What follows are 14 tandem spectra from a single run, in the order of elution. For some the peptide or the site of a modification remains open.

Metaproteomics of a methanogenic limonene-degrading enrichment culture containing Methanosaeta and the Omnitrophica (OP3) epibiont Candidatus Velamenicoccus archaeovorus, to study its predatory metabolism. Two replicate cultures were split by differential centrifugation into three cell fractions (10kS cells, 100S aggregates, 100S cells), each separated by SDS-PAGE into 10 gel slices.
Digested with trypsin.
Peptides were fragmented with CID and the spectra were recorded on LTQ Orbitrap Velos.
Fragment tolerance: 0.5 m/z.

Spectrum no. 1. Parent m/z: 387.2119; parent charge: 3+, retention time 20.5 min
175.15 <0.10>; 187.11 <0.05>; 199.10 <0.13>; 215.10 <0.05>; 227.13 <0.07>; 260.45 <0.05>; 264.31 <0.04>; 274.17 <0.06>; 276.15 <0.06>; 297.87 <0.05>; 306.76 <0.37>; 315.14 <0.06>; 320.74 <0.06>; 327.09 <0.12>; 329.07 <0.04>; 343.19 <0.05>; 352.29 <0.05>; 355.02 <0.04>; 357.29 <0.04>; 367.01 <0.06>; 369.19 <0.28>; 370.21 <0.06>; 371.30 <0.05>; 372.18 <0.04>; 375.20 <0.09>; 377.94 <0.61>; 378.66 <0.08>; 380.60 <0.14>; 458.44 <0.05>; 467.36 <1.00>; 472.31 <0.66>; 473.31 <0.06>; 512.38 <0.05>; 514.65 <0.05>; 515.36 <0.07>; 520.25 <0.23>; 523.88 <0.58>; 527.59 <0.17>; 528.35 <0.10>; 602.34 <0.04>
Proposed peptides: {"LIKN(+0.98)GIDEEK": "good"}
Error: +0.6 ppm | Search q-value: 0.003
Marked peaks: 276.15: y2, 520.25: y4, 467.36: y8 2+, 523.88: y9 2+, 227.13: b2, 264.31: b5 2+, 320.74: b6 2+, 377.94: b7 2+, 369.19: b7-H2O 2+, 199.10: a2, 327.09: a3

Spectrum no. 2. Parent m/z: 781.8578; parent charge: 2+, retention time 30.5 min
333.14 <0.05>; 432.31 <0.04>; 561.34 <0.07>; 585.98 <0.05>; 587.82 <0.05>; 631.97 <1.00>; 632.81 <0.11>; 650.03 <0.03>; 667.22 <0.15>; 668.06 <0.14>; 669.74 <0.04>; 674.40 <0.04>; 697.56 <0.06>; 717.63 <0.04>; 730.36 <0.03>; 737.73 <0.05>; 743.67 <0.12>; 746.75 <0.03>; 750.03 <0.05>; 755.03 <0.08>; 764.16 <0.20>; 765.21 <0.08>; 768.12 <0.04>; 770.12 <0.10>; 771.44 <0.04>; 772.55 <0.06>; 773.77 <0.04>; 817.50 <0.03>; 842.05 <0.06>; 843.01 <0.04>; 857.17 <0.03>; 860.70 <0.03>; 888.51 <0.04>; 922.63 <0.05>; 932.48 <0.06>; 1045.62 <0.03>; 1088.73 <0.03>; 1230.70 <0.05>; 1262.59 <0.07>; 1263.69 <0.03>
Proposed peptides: {"N(+0.98)NAPQDM(+15.99)TIEVASR": "tentative", "NN(+0.98)APQDM(+15.99)TIEVASR": "tentative"}
Marked peaks, taking the likeliest candidate: 333.14: y3, 432.31: y4, 561.34: y5, 674.40: y6, 922.63: y8, 1262.59: y11, 631.97: y11 2+, 667.22: y12 2+, 1230.70: b11, 770.12: b7-H2O, 771.44: b7-NH3, 1263.69: y11 isotope

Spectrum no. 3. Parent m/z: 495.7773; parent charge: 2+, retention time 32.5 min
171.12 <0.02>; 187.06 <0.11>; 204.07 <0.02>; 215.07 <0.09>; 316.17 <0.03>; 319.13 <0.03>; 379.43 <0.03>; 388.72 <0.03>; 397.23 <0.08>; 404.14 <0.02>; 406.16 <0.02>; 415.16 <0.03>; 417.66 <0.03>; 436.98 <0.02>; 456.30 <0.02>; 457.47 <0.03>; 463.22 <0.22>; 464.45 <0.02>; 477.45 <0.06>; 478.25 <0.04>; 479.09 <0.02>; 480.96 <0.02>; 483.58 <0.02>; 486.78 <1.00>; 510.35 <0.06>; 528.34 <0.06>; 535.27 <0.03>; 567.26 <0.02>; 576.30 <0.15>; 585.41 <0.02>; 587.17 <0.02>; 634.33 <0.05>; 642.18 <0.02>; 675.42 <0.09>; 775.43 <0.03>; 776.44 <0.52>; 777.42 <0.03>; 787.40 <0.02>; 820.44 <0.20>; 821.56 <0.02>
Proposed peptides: {"TLTVLGSN(+0.98)GK": "firm"}
Error: +0.7 ppm | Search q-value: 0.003
Marked peaks: 204.07: y2, 319.13: y3, 406.16: y4, 463.22: y5, 576.30: y6, 675.42: y7, 776.44: y8, 388.72: y8 2+, 215.07: b2, 316.17: b3, 415.16: b4, 528.34: b5, 585.41: b6, 787.40: b8, 397.23: b4-H2O, 510.35: b5-H2O, 567.26: b6-H2O, 187.06: a2 or y2-NH3, 486.78: p-H2O 2+, 777.42: y8 isotope

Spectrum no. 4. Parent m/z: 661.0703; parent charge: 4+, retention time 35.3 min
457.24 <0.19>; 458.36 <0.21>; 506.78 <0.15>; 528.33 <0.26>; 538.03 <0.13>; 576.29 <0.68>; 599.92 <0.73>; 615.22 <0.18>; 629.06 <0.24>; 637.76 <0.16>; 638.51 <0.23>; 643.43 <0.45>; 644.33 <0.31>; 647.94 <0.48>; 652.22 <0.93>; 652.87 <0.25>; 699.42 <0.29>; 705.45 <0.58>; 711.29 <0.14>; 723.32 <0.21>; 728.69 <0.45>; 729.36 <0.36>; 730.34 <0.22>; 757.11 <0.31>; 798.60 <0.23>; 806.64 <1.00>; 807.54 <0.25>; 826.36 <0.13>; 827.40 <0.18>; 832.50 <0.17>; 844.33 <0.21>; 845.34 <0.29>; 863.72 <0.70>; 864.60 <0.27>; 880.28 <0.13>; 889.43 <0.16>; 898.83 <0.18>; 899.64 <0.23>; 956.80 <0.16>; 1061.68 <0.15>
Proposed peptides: {"INKEDVAISVKEEGVN(+0.98)ADNSAAHTE": "tentative", "IN(+0.98)KEDVAISVKEEGVNADNSAAHTE": "speculative", "INKEDVAISVKEEGVNADN(+0.98)SAAHTE": "speculative"}
Marked peaks, taking the likeliest candidate: 457.24: y4, 528.33: y5, 615.22: y6, 729.36: y7, 844.33: y8, 458.36: y9 2+, 880.28: y17 2+, 699.42: b6, 728.69: b13 2+, 757.11: b14 2+, 806.64: b15 2+, 899.64: b17 2+, 638.51: b18 3+, 705.45: b20 3+, 711.29: y7-H2O, 826.36: y8-H2O or b24-H2O 3+, 827.40: y8-NH3 or y16-H2O 2+, 730.34: y7 isotope

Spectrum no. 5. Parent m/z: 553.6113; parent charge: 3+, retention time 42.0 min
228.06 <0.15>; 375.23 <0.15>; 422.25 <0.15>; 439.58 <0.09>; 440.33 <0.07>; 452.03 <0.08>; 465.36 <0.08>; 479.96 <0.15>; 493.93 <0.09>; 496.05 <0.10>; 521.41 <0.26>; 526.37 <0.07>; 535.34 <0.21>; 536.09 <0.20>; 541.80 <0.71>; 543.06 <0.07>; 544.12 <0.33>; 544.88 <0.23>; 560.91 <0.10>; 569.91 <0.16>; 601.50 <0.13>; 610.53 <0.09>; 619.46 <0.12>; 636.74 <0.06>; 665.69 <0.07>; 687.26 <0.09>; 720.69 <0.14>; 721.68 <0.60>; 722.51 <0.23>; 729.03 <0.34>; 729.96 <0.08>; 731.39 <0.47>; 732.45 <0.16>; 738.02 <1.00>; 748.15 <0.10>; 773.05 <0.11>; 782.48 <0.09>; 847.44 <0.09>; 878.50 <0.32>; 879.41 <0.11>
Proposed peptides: {"AITTANTGM(+15.99)NFVFQK": "firm"}
Error: -0.8 ppm | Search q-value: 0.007 | Termini: one end was not made by the enzyme
Marked peaks: 422.25: y3, 521.41: y4, 782.48: y6, 465.36: y7 2+, 493.93: y8 2+, 544.12: y9 2+, 601.50: y10 2+, 636.74: y11 2+, 687.26: y12 2+, 738.02: y13 2+, 439.58: b9 2+, 569.91: b11 2+, 619.46: b12 2+, 535.34: y9-H2O 2+, 729.03: y13-H2O 2+, 560.91: b11-H2O 2+, 610.53: b12-H2O 2+, 748.15: b14-H2O 2+

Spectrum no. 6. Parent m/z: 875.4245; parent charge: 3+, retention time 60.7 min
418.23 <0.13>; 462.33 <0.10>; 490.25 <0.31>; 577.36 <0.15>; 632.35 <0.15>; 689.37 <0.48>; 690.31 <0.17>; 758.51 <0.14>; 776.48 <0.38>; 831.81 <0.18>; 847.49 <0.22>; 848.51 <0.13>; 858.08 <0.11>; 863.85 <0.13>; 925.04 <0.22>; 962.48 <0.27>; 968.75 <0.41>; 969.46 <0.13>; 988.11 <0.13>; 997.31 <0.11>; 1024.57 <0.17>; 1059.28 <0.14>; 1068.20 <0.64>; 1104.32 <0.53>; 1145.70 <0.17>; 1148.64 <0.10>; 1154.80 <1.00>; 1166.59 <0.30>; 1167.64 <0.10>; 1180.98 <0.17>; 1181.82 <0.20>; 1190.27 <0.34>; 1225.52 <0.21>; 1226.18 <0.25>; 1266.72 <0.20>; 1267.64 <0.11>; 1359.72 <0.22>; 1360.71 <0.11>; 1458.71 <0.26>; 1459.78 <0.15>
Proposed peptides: {"GIGYVSPQN(+0.98)GANSLVGFDASGDVTAAR": "fair", "GIGYVSPQNGAN(+0.98)SLVGFDASGDVTAAR": "speculative"}
Marked peaks, taking the likeliest candidate: 418.23: y4, 632.35: y6, 689.37: y7, 776.48: y8, 847.49: y9, 962.48: y10, 1166.59: y12, 1024.57: y21 2+, 1068.20: y22 2+, 490.25: b5, 577.36: b6, 1359.72: b14, 1458.71: b15, 831.81: b17 2+, 925.04: b19 2+, 968.75: b20 2+, 997.31: b21 2+, 1104.32: b23 2+, 1154.80: b24 2+, 1190.27: b25 2+, 1225.52: b26 2+, 1148.64: y12-H2O, 1059.28: y22-H2O 2+, 988.11: b21-H2O 2+, 1145.70: b24-H2O 2+, 462.33: a5, 758.51: b16 2+ or y8-H2O, 690.31: y7 isotope, 848.51: y9 isotope, 1167.64: y12 isotope, 1360.71: b14 isotope, 1459.78: b15 isotope

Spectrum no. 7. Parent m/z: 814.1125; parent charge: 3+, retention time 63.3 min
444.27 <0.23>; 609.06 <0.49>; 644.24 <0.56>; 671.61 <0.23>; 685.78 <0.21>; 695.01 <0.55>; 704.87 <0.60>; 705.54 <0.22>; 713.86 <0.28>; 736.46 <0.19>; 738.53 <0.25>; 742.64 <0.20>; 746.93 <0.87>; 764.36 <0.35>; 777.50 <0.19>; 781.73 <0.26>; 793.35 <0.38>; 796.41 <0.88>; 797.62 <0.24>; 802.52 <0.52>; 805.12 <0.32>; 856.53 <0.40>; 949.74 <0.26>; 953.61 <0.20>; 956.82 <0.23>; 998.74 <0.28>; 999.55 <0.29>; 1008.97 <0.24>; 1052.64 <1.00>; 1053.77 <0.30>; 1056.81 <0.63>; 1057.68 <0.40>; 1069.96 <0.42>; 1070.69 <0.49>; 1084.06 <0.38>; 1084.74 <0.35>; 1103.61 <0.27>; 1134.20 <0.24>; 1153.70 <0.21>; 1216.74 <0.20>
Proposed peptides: {"ALVSM(+15.99)NDTIAAIATPVGQGAVGIVR": "good"}
Error: +0.1 ppm | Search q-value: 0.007 | Termini: one end was not made by the enzyme
Marked peaks: 444.27: y4, 671.61: y7, 856.53: y9, 1052.64: y11, 1153.70: y12, 704.87: y15 2+, 1103.61: b11, 1216.74: b12, 609.06: b12 2+, 644.24: b13 2+, 695.01: b14 2+, 793.35: b16 2+, 949.74: b20 2+, 1084.06: b23 2+, 685.78: b14-H2O 2+, 1053.77: y11 isotope

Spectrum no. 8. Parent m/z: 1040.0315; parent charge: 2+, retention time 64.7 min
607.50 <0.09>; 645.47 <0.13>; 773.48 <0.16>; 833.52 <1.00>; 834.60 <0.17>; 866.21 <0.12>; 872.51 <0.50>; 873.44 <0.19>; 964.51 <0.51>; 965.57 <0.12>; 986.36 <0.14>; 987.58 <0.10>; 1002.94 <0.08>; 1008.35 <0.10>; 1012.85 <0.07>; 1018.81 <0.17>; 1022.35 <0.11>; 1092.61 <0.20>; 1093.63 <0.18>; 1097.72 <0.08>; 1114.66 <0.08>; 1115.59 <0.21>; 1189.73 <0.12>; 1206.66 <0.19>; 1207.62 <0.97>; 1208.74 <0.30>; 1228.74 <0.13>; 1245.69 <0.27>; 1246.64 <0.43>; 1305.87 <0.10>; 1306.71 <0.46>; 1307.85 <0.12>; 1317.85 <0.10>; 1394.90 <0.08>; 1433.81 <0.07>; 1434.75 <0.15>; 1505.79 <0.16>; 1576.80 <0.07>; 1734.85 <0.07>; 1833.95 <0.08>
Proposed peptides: {"FIELAAQVN(+0.98)GAMPEYVVAR": "good"}
Error: -1.1 ppm | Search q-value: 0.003
Marked peaks: 607.50: y5, 833.52: y7, 964.51: y8, 1092.61: y10, 1207.62: y11, 1306.71: y12, 1434.75: y13, 1505.79: y14, 1576.80: y15, 645.47: b6, 773.48: b7, 872.51: b8, 987.58: b9, 1115.59: b11, 1246.64: b12, 1734.85: b16, 1833.95: b17, 1228.74: b12-H2O, 834.60: y7 isotope, 873.44: b8 isotope, 965.57: y8 isotope, 1208.74: y11 isotope, 1307.85: y12 isotope

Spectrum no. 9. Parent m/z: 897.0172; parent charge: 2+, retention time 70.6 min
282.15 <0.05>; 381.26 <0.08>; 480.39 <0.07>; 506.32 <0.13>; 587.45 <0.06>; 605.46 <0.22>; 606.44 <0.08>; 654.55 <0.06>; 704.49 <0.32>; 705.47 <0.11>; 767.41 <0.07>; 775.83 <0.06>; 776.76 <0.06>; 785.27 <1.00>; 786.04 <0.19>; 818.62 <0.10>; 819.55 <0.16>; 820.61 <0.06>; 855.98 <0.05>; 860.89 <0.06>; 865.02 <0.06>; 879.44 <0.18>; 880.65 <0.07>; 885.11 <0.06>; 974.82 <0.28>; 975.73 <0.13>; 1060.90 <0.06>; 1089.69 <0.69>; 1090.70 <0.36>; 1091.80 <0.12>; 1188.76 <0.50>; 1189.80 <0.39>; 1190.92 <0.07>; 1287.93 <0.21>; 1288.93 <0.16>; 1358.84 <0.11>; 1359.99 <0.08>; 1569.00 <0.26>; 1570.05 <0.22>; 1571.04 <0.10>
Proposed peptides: {"SHPLAVVN(+0.98)GVFNAILLK": "good", "SHPLAVVNGVFN(+0.98)AILLK": "speculative"}
Error: -2.7 ppm
Marked peaks, taking the likeliest candidate: 818.62: y7, 974.82: y9, 1089.69: y10, 1188.76: y11, 1287.93: y12, 1358.84: y13, 1569.00: y15, 785.27: y15 2+, 506.32: b5, 605.46: b6, 704.49: b7, 819.55: b8, 767.41: b15 2+, 654.55: y6-NH3, 587.45: b6-H2O, 606.44: b6 isotope, 705.47: b7 isotope, 820.61: b8 isotope, 975.73: y9 isotope, 1090.70: y10 isotope, 1189.80: y11 isotope, 1288.93: y12 isotope, 1359.99: y13 isotope, 1570.05: y15 isotope

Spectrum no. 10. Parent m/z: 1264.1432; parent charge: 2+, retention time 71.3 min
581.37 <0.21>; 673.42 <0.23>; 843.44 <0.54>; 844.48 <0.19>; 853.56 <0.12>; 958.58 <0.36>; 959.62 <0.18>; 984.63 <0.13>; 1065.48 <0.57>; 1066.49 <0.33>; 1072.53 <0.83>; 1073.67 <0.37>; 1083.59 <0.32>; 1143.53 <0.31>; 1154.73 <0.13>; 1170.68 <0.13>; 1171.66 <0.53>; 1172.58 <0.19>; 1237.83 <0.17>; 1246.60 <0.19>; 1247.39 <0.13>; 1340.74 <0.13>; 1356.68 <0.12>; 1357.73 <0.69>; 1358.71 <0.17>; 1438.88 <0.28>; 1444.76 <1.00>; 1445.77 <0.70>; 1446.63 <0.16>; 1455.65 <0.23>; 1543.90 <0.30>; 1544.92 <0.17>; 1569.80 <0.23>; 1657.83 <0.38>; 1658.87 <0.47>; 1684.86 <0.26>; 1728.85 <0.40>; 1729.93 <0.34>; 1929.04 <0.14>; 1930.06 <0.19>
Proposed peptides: {"EIGNNASLANVSWVNN(+0.98)GLGQIDIK": "firm"}
Error: +0.2 ppm | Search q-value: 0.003
Marked peaks: 673.42: y6, 843.44: y8, 958.58: y9, 1072.53: y10, 1171.66: y11, 1357.73: y12, 1444.76: y13, 1543.90: y14, 1657.83: y15, 1728.85: y16, 1929.04: y18, 1143.53: y22 2+, 984.63: b10, 1083.59: b11, 1170.68: b12, 1356.68: b13, 1455.65: b14, 1569.80: b15, 1684.86: b16, 1340.74: y12-NH3, 581.37: b6-H2O, 853.56: b9-NH3, 1065.48: b11-H2O, 844.48: y8 isotope, 959.62: y9 isotope, 1066.49: b11-H2O isotope, 1073.67: y10 isotope, 1172.58: y11 isotope, 1358.71: y12 isotope, 1445.77: y13 isotope, 1544.92: y14 isotope, 1658.87: y15 isotope, 1729.93: y16 isotope, 1930.06: y18 isotope

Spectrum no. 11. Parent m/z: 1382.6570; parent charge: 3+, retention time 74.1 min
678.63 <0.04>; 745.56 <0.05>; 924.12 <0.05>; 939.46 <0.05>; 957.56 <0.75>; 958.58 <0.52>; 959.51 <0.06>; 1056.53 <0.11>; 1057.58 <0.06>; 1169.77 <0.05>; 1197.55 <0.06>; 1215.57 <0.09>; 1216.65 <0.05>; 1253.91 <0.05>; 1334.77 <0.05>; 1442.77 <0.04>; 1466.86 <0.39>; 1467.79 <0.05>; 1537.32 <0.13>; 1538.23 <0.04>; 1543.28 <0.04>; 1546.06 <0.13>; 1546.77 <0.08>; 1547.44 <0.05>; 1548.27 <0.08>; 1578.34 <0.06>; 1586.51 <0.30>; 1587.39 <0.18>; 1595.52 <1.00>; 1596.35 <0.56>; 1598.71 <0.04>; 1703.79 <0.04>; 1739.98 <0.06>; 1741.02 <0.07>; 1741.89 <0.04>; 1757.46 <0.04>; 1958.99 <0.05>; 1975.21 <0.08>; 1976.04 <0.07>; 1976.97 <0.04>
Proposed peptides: {"IQYSTDNGATYPN(+0.98)TIVSNLNNTGTYSWLVPDNPSQTAK": "speculative", "IQYSTDNGATYPNTIVSNLNN(+0.98)TGTYSWLVPDNPSQTAK": "speculative", "IQYSTDNGATYPNTIVSNLN(+0.98)NTGTYSWLVPDNPSQTAK": "speculative", "IQYSTDNGATYPNTIVSN(+0.98)LNNTGTYSWLVPDNPSQTAK": "speculative"}
Marked peaks, taking the likeliest candidate: 745.56: y7, 957.56: y9, 1056.53: y10, 1169.77: y11, 678.63: y12 2+, 1442.77: y13, 1253.91: y23 2+, 1466.86: y27 2+, 1548.27: y28 2+, 1598.71: y29 2+, 1739.98: b16, 1546.06: b28 2+, 1595.52: b29 2+, 939.46: y9-H2O, 1197.55: b11-NH3, 1586.51: b29-H2O 2+, 958.58: y9 isotope, 1057.58: y10 isotope, 1741.02: b16 isotope

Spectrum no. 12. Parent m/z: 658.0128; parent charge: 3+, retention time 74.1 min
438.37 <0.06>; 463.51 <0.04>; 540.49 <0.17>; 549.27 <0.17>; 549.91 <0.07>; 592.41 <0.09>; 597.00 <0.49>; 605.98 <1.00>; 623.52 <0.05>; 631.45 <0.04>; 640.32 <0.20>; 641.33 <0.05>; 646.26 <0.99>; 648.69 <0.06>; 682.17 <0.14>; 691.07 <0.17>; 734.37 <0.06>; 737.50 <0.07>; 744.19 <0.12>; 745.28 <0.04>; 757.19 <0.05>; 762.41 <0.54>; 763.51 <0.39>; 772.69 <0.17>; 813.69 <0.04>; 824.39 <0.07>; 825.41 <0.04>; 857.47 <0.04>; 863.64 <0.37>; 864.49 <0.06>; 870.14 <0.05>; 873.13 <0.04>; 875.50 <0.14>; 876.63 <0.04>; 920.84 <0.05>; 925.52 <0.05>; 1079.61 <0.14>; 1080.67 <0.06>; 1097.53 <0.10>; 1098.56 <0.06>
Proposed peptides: {"IDSLYGIIN(+0.98)GTSNYLLSK": "good"}
Error: -1.8 ppm | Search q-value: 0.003
Marked peaks: 623.52: y5, 737.50: y6, 824.39: y7, 925.52: y8, 1097.53: y10, 549.27: y10 2+, 605.98: y11 2+, 691.07: y13 2+, 772.69: y14 2+, 592.41: b5, 762.41: b7, 875.50: b8, 870.14: b16 2+, 540.49: y10-H2O 2+, 597.00: y11-H2O 2+, 863.64: y16-H2O 2+, 857.47: b8-H2O, 734.37: a7, 825.41: y7 isotope, 876.63: b8 isotope, 1098.56: y10 isotope

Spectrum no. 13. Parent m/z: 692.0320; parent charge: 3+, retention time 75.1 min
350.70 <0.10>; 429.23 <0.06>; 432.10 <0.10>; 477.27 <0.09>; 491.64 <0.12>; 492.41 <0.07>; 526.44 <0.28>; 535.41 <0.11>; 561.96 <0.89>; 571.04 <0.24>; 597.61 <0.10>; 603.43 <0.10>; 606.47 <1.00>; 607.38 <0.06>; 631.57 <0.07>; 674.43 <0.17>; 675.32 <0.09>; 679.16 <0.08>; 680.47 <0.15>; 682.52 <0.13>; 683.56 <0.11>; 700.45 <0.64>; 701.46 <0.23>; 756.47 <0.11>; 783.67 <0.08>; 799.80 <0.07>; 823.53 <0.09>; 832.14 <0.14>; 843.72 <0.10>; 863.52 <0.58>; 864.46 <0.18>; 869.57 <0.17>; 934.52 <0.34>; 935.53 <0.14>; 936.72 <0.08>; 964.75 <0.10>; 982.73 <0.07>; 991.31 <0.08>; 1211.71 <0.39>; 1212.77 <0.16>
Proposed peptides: {"TNNVVEVILSAAYPNN(+0.98)NLK": "speculative", "TNNVVEVILSAAYPN(+0.98)NNLK": "speculative", "TNNVVEVILSAAYPNNN(+0.98)LK": "speculative"}
Marked peaks, taking the likeliest candidate: 603.43: y5, 700.45: y6, 350.70: y6 2+, 863.52: y7, 934.52: y8, 823.53: y15 2+, 429.23: b4, 756.47: b7, 869.57: b8, 982.73: b9, 535.41: b10 2+, 571.04: b11 2+, 1211.71: b12, 606.47: b12 2+, 964.75: b18 2+, 682.52: y6-H2O, 526.44: b10-H2O 2+, 561.96: b11-H2O 2+, 597.61: b12-H2O 2+, 679.16: b13-H2O 2+, 701.46: y6 isotope, 864.46: y7 isotope, 935.53: y8 isotope, 1212.77: b12 isotope

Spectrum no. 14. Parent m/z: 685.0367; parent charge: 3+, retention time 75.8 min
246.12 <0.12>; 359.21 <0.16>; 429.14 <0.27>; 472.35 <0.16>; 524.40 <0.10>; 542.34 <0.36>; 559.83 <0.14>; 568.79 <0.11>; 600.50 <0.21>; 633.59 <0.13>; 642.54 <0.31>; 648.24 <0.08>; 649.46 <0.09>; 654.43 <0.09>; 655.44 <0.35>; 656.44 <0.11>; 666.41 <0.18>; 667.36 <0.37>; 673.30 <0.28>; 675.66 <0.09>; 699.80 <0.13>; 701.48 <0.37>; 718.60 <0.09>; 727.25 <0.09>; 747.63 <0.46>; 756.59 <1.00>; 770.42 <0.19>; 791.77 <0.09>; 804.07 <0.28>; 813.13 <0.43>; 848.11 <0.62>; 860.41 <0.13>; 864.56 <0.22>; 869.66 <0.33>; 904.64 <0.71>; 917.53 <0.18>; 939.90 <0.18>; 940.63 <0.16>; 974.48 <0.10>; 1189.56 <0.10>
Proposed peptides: {"N(+0.98)SILILDFGSQYTQLIAR": "firm"}
Error: -0.4 ppm | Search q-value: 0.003
Marked peaks: 246.12: y2, 359.21: y3, 472.35: y4, 600.50: y5, 701.48: y6, 864.56: y7, 568.79: y10 2+, 642.54: y11 2+, 699.80: y12 2+, 756.59: y13 2+, 813.13: y14 2+, 869.66: y15 2+, 429.14: b4, 542.34: b5, 655.44: b6, 770.42: b7, 917.53: b8, 974.48: b9, 1189.56: b11, 727.25: b13 2+, 791.77: b14 2+, 848.11: b15 2+, 904.64: b16 2+, 939.90: b17 2+, 559.83: y10-H2O 2+, 633.59: y11-H2O 2+, 804.07: y14-H2O 2+, 524.40: b5-H2O, 718.60: b13-H2O 2+, 656.44: b6 isotope